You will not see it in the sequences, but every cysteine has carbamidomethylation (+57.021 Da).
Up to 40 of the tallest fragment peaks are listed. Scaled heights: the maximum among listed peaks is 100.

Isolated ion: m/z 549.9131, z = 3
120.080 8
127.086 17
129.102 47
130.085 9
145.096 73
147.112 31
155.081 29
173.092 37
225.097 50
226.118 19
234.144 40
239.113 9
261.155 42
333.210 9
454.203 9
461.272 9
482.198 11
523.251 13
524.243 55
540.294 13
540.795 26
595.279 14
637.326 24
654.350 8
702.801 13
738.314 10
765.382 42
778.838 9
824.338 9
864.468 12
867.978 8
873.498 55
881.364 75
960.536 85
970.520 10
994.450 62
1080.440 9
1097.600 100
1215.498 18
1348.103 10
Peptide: ATAGDTHLGGEDFDNK
Match probability: 0.99
Monoisotopic mass: 1646.7172 Da
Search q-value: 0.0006
Order taken from the database: A1-T2, G4-H7, G10-D12, F13-D14
Fragment assignments: 120.080 imm(F) | 129.102 y(1)-18 | 130.085 y(1)-17 | 145.096 a(2) | 147.112 y(1) | 155.081 b(2)-18 | 173.092 b(2) | 226.118 b(3)-18 | 261.155 y(2) | 523.251 y(4) | 702.801 y(13)(2+) | 738.314 y(14)(2+) | 824.338 y(7) | 881.364 y(8) | 994.450 y(9)
Probably mixed in: HSALDIQVSK (2+, m/z 549.30): 225.097 b(2) | 234.144 y(2) | 333.210 y(3) | 461.272 y(4) | 524.243 b(5) | 637.326 b(6) | 765.382 b(7) | 873.498 y(8) | 960.536 y(9)

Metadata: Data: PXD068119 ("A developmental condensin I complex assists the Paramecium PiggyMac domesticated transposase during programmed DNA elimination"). The biological material was derived from Paramecium tetraurelia. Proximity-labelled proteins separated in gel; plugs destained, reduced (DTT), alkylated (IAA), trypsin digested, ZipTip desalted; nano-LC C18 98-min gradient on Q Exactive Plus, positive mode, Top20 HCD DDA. The sample was digested using trypsin.